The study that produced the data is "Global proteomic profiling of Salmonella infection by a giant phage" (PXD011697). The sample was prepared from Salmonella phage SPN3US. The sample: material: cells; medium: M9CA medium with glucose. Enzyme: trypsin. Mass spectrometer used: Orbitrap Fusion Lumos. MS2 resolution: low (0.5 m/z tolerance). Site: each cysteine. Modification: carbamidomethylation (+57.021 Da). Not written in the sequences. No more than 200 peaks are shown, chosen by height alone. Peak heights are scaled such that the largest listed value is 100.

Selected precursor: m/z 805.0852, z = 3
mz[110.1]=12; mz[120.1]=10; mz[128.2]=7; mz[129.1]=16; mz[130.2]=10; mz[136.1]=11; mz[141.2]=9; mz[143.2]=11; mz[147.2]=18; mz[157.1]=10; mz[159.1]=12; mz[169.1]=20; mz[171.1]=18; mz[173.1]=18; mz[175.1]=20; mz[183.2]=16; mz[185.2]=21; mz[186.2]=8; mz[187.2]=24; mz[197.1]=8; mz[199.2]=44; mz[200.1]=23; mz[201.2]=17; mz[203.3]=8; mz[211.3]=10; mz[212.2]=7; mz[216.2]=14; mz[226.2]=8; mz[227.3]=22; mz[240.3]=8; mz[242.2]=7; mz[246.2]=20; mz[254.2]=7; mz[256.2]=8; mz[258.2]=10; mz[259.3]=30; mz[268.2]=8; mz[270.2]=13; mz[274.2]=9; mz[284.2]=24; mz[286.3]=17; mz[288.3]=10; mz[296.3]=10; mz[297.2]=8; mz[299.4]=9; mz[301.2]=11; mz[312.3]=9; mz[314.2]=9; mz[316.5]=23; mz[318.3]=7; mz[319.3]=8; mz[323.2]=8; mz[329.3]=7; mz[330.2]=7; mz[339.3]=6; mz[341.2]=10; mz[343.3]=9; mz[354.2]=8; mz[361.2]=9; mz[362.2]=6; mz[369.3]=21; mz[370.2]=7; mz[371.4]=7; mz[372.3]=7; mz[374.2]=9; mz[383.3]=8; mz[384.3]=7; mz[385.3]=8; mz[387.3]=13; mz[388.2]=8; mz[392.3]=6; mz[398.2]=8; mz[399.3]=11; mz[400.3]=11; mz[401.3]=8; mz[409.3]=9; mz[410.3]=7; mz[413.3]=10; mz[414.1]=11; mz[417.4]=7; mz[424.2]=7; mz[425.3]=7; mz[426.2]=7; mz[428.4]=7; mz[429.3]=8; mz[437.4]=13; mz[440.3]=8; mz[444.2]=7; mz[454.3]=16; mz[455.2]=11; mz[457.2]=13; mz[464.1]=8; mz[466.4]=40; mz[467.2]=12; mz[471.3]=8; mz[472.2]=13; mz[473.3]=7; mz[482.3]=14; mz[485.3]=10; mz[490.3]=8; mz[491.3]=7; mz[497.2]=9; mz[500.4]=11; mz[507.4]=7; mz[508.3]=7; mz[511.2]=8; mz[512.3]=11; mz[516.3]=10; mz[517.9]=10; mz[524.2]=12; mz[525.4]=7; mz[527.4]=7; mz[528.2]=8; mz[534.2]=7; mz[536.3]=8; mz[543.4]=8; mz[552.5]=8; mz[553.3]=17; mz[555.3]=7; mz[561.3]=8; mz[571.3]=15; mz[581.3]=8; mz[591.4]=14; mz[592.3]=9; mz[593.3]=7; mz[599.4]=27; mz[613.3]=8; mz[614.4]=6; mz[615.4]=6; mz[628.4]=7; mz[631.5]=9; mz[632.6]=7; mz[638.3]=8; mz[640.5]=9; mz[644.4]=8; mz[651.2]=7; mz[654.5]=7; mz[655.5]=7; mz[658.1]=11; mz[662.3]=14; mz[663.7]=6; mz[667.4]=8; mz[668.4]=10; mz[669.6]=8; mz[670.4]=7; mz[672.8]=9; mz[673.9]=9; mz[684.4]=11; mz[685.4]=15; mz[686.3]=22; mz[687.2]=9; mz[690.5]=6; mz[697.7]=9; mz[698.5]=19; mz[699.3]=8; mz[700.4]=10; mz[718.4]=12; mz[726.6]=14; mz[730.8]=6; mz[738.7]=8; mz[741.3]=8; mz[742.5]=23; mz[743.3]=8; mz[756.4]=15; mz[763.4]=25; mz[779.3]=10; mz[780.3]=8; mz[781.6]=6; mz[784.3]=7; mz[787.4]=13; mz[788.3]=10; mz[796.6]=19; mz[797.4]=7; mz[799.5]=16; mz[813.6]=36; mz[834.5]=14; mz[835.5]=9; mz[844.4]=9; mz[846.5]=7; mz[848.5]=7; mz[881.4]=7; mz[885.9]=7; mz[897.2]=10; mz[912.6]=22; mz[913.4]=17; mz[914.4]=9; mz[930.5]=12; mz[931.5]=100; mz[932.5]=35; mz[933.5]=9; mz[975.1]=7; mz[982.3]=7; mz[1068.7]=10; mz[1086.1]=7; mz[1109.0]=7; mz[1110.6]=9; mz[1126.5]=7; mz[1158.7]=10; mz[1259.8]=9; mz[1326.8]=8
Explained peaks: y(1)-H2O 129.1, y(1) 147.2, a(2) 159.1, b(2) 187.2, y(2) 246.2, a(3) 258.2, y(3) 361.2, y(9) 2+ 466.4, y(4)-H2O or a(5) 472.2, b(5)-H2O 482.3, y(4) 490.3, b(6)-H2O 553.3, b(6) 571.3, y(5) 591.4, y(6)-H2O 644.4, y(6) 662.3, b(8) or b(16) 2+ 685.4, b(9) 756.4, y(7) 763.4, y(8) 834.5, y(8) M+1 835.5, y(9) 931.5, y(9) M+1 932.5, y(12) 1158.7
Best match: GEVTLAGGATSPLTGGLPATATEDVK
Probability: 0.99
Modifications: none
Elemental formula: C103H173N27O39
Monoisotopic mass: 2412.2384 Da
Backbone bonds with an ion: 13 of 25
Neutral mass: 2412.234 Da
Cleavage: one end was not made by the enzyme
Residues the ladder does not order: G1-E2, V3-A6, G7-A9, T10-T14, G15-L17